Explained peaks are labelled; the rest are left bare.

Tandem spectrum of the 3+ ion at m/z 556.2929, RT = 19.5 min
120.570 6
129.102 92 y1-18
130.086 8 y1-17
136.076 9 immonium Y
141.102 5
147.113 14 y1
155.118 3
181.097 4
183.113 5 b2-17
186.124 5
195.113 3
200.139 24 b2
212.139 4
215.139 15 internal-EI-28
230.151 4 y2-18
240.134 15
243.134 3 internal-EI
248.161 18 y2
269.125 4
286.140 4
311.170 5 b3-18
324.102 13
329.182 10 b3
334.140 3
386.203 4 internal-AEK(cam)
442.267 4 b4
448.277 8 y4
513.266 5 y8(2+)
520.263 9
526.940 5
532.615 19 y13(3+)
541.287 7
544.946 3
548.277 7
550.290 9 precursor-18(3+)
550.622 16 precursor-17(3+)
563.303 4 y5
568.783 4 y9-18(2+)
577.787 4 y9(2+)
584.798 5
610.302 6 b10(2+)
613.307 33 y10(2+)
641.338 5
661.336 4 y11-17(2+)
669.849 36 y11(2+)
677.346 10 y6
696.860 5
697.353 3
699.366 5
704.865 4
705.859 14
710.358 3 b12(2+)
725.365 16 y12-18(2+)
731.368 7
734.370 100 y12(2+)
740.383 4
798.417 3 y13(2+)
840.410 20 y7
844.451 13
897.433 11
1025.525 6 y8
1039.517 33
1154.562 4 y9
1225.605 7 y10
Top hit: AKEIAEK(cam)YNDTVTK (likely, 70%)

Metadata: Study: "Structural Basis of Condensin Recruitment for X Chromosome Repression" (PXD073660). In terms of species, the sample is from Caenorhabditis elegans. Experimental condition: treatment: BS3 cross-linking; dose: 0.5 mM BS3; extract: in-gel trypsin digest of cross-linked bands. Proteins were proteolysed with trypsin. Measured on Orbitrap Ascend.